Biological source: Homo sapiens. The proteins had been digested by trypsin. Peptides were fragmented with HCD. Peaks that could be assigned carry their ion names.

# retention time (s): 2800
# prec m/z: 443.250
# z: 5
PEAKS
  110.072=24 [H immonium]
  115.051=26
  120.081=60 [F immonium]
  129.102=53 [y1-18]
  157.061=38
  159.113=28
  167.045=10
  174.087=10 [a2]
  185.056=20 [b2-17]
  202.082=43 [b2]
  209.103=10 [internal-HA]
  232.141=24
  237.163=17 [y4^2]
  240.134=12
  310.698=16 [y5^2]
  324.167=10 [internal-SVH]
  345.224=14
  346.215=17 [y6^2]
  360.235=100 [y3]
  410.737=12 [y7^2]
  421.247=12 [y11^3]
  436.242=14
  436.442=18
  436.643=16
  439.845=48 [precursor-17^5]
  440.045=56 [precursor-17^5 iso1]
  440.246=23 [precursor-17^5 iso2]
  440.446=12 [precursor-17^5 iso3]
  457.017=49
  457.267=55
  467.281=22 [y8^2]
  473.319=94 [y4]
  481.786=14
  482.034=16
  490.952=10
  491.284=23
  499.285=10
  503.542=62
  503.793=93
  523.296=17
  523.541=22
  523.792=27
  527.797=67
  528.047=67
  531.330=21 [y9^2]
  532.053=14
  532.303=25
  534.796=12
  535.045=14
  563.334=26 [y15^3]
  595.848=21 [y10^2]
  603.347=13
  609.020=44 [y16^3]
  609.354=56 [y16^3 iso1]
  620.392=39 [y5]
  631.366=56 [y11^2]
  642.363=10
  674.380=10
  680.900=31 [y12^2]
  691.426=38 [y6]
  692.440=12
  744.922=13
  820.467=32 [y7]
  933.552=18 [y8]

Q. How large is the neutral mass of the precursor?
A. 2211.214 Da, where the mass equals 5 times (m/z − 1.00728).

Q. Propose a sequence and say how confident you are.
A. SNSVHAKQVAEKLEAFLGRK
Confidence: 99%

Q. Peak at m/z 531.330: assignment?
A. Ion y9^2 is the peak at m/z 531.330: the last 9 residues (KLEAFLGRK), charge 2+.